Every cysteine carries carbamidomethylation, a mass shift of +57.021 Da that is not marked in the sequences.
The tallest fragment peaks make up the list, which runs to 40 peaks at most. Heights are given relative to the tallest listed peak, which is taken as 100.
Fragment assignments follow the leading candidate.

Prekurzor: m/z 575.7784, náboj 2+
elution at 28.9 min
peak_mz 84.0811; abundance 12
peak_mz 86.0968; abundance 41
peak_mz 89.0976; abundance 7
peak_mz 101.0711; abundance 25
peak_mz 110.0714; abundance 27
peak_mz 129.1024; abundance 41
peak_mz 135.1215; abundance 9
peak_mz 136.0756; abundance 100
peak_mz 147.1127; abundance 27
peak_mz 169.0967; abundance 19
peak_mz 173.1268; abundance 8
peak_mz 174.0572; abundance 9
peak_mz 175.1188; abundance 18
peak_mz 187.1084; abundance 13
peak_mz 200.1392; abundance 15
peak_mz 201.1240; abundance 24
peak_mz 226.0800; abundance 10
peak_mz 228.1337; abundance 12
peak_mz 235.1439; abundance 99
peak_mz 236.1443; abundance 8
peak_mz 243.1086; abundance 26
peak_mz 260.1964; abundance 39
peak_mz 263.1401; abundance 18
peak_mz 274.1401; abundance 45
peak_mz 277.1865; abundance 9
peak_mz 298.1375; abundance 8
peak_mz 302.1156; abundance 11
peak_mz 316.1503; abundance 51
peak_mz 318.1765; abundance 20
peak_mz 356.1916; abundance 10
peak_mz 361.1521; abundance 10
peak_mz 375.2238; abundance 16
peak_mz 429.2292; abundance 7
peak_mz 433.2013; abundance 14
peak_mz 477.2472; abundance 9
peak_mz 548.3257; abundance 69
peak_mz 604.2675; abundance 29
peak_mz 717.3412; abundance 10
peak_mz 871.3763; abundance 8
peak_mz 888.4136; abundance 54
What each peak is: 84.0811 (immonium K-NH3) | 86.0968 (immonium L/I) | 129.1024 (y1-H2O) | 136.0756 (immonium Y) | 147.1127 (y1) | 200.1392 (internal NL-CO) | 228.1337 (internal NL) | 235.1439 (a2) | 263.1401 (b2) | 318.1765 (y3) | 433.2013 (y4) | 604.2675 (y6) | 888.4136 (y9)
Sequences that fit:
- YVGNLGNN(+0.98)GNK (prob. 0.98)
Molecular formula: C48H75N15O18; Precursor error: +0.7 ppm; Share of listed intensity explained: 49%; Cleavages seen: 5 of 10

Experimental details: Sample source (organism): Homo sapiens. The sample: run type: fraction series; material: primary fibroblasts, quiescent; genotype: mixed 1:1: Atg5 knockout and wild type with vector; method: SILAC 13C6 Arg/Lys heavy (wild type) vs light (Atg5-/-), high-pH fractionation, Q Exactive; silac mix: heavy wild type plus vector, light Atg5-/-; fraction: fraction 2. Frag. method: HCD.